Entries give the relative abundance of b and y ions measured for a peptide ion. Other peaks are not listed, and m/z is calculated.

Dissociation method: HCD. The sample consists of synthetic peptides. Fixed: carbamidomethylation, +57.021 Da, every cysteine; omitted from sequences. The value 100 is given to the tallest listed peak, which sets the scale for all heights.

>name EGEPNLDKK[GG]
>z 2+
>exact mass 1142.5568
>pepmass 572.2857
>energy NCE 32
#peak_mz, Abundance, Ion
187.071, 18, b(2)
316.114, 9, b(3)
389.251, 37, y(2)
414.732, 99, y(6)^2
504.278, 24, y(3)
617.362, 22, y(4)
731.405, 28, y(5)
828.457, 100, y(6)
957.500, 2, y(7)
1014.521, 3, y(8)

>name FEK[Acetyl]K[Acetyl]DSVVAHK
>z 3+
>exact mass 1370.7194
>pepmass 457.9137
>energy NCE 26
#peak_mz, Abundance, Ion
147.113, 25, y(1)
227.642, 12, y(4)^2
277.118, 14, b(2)
284.172, 22, y(2)
309.168, 5, b(4)^2
320.692, 13, y(6)^2
355.209, 38, y(3)
366.682, 16, b(5)^2
410.198, 29, b(6)^2
447.224, 20, b(3)
454.277, 100, y(4)
548.311, 59, y(9)^2
553.346, 25, y(5)
612.833, 22, y(10)^2
613.314, 6, b(10)^2
617.329, 14, b(4)
640.378, 13, y(6)
732.356, 18, b(5)
755.405, 7, y(7)
819.388, 17, b(6)

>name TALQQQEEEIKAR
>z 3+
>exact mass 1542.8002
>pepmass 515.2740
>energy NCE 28
#peak_mz, Abundance, Ion
173.092, 45, b(2)
175.119, 2, y(1)
244.171, 2, y(4)^2
246.156, 4, y(2)
286.176, 10, b(3)
373.214, 3, y(6)^2
374.251, 6, y(3)
437.735, 5, y(7)^2
487.335, 4, y(4)
501.764, 10, y(8)^2
542.293, 2, b(5)
565.794, 42, y(9)^2
616.378, 5, y(5)
629.823, 51, y(10)^2
686.365, 100, y(11)^2
721.884, 13, y(12)^2
745.420, 6, y(6)
874.463, 7, y(7)
1002.521, 6, y(8)
1130.580, 5, y(9)

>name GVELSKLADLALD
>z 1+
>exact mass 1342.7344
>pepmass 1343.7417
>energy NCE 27
#peak_mz, Abundance, Ion
157.097, 2, b(2)
286.140, 7, b(3)
399.224, 8, b(4)
486.256, 16, b(5)
614.351, 12, b(6)
727.435, 44, b(7)
798.472, 46, b(8)
858.493, 8, y(8)
913.499, 71, b(9)
945.525, 10, y(9)
1026.583, 83, b(10)
1058.609, 5, y(10)
1097.620, 100, b(11)
1187.652, 6, y(11)
1210.704, 99, b(12)

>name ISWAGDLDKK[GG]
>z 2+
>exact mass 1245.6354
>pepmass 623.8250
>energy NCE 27
#peak_mz, Abundance, Ion
201.123, 13, b(2)
261.156, 15, y(1)
387.203, 15, b(3)
389.251, 15, y(2)
458.240, 13, b(4)
504.278, 13, y(3)
515.261, 20, b(5)
523.767, 42, y(8)^2
567.283, 22, y(9)^2
617.362, 15, y(4)
732.389, 17, y(5)
789.410, 100, y(6)
858.399, 2, b(8)
860.447, 77, y(7)
1046.526, 23, y(8)
1133.559, 21, y(9)

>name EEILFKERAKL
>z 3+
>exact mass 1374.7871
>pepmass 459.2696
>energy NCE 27
#peak_mz, Abundance, Ion
132.102, 8, y(1)
259.092, 15, b(2)
372.740, 27, y(6)^2
446.274, 92, y(7)^2
502.816, 100, y(8)^2
559.358, 65, y(9)^2
616.378, 12, y(5)
622.854, 58, b(10)^2
744.473, 15, y(6)
891.541, 10, y(7)

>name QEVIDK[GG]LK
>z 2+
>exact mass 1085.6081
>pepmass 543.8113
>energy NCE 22
#peak_mz, Abundance, Ion
147.113, 15, y(1)
258.108, 36, b(2)
260.197, 12, y(2)
357.177, 20, b(3)
365.727, 9, y(5)^2
415.261, 17, y(6)^2
470.261, 4, b(4)
479.782, 2, y(7)^2
502.335, 26, y(3)
585.288, 1, b(5)
617.362, 100, y(4)
730.446, 82, y(5)
827.426, 1, b(6)
829.514, 57, y(6)
958.557, 7, y(7)

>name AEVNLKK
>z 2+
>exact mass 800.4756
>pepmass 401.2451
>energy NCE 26
#peak_mz, Abundance, Ion
147.113, 29, y(1)
201.087, 61, b(2)
275.208, 15, y(2)
300.155, 7, b(3)
301.205, 14, y(5)^2
365.727, 14, y(6)^2
388.292, 9, y(3)
414.198, 4, b(4)
502.335, 34, y(4)
527.282, 4, b(5)
601.403, 100, y(5)
730.446, 21, y(6)

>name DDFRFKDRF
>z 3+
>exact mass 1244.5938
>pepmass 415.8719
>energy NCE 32
#peak_mz, Abundance, Ion
166.086, 12, y(1)
231.061, 7, b(2)
322.187, 24, y(2)
356.692, 3, y(5)^2
434.743, 59, y(6)^2
437.214, 45, y(3)
462.714, 1, b(7)^2
508.277, 100, y(7)^2
534.231, 5, b(4)
540.765, 2, b(8)^2
565.309, 12, y(4)
565.791, 39, y(8)^2
712.378, 11, y(5)
809.394, 3, b(6)

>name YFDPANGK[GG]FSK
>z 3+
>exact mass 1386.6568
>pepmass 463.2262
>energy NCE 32
#peak_mz, Abundance, Ion
147.113, 26, y(1)
234.145, 37, y(2)
311.139, 23, b(2)
312.179, 10, y(4)^2
340.690, 4, y(5)^2
381.213, 60, y(3)
397.711, 3, y(6)^2
426.166, 58, b(3)
433.230, 1, y(7)^2
481.756, 100, y(8)^2
523.219, 23, b(4)
539.270, 8, y(9)^2
594.256, 9, b(5)
623.351, 26, y(4)
680.373, 65, y(5)
708.299, 1, b(6)
765.320, 2, b(7)
794.416, 62, y(6)
865.453, 35, y(7)
962.505, 19, y(8)
1077.532, 1, y(9)

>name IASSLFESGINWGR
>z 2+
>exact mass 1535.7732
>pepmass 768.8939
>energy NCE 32
#peak_mz, Abundance, Ion
175.119, 9, y(1)
185.128, 23, b(2)
232.140, 7, y(2)
272.160, 7, b(3)
359.193, 9, b(4)
418.220, 6, y(3)
472.277, 3, b(5)
532.263, 16, y(4)
533.259, 2, y(9)^2
619.345, 2, b(6)
645.347, 6, y(5)
702.368, 26, y(6)
789.400, 55, y(7)
918.443, 61, y(8)
1065.511, 100, y(9)
1178.595, 20, y(10)
1265.627, 17, y(11)
1352.659, 24, y(12)
1423.696, 7, y(13)

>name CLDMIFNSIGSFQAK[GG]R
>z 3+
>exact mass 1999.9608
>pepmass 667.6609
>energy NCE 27
#peak_mz, Abundance, Ion
175.119, 7, y(1)
274.122, 12, b(2)
382.214, 2, y(5)^2
389.149, 15, b(3)
417.257, 6, y(2)
425.730, 5, y(6)^2
454.241, 10, y(7)^2
488.294, 15, y(3)
510.783, 7, y(8)^2
520.189, 14, b(4)
554.299, 6, y(9)^2
611.320, 5, y(10)^2
616.353, 19, y(4)
633.273, 16, b(5)
684.855, 13, y(11)^2
741.397, 12, y(12)^2
763.421, 15, y(5)
780.342, 8, b(6)
806.917, 9, y(13)^2
850.453, 22, y(6)
864.430, 20, y(14)^2
907.474, 100, y(7)
981.417, 12, b(8)
1020.559, 9, y(8)
1107.591, 11, y(9)
1221.633, 5, y(10)
1368.702, 4, y(11)

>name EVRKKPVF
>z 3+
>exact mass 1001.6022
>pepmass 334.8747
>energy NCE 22
#peak_mz, Abundance, Ion
166.086, 100, y(1)
321.208, 4, b(5)^2
362.207, 4, y(3)
369.735, 2, b(6)^2
387.753, 13, y(6)^2
419.269, 91, b(7)^2
437.287, 13, y(7)^2
490.302, 2, y(4)
641.409, 5, b(5)

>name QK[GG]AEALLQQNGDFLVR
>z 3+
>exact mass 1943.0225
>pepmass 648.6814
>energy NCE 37
#peak_mz, Abundance, Ion
175.119, 52, y(1)
274.187, 22, y(2)
325.187, 2, y(5)^2
371.204, 6, b(2)
387.271, 19, y(3)
442.241, 9, b(3)
534.340, 100, y(4)
571.283, 6, b(4)
642.321, 16, b(5)
648.339, 6, b(11)^2
649.367, 17, y(5)
706.388, 62, y(6)
755.405, 44, b(6)
820.431, 84, y(7)
868.489, 14, b(7)
948.490, 62, y(8)
996.547, 3, b(8)
1076.548, 21, y(9)
1189.632, 5, y(10)